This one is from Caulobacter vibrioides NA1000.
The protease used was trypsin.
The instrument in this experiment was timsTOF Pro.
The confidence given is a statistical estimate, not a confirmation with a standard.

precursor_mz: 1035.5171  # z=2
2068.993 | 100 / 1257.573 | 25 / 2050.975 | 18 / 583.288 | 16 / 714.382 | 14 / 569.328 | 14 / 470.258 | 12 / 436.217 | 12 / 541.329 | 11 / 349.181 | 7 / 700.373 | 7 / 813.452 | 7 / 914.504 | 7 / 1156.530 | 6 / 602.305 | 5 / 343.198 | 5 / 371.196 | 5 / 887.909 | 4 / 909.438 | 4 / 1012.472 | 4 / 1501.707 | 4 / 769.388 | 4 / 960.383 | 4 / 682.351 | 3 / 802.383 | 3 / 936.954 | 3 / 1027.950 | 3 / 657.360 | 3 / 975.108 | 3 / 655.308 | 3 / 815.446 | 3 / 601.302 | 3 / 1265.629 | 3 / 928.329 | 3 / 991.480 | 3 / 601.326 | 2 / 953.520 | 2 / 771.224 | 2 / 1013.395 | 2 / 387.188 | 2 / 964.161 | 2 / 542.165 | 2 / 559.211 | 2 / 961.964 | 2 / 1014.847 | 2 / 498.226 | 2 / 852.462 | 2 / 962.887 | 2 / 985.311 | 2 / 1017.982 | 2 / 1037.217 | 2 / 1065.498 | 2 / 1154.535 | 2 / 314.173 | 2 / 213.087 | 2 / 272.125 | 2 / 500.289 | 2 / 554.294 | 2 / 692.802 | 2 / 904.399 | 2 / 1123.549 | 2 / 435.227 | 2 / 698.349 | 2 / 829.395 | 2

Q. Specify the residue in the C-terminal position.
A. R, arginine.

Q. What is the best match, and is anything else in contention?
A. VVVDGVMLTGSDQSVFSSSR
Match confidence: 99%

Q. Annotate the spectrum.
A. 349.181 [y3+], 436.217 [y4+], 583.288 [y5+], 682.351 [y6+], 769.388 [y7+], 1012.472 [y9+], 1156.530 [y11+], 1257.573 [y12+], 1501.707 [y14+], 829.395 [y16++], 470.258 [b5+], 569.328 [b6+], 700.373 [b7+], 813.452 [b8+], 914.504 [b9+], 953.520 [b10-H2O+], 272.125 [VDG internal], 314.173 [VVD internal], 371.196 [VVDG internal]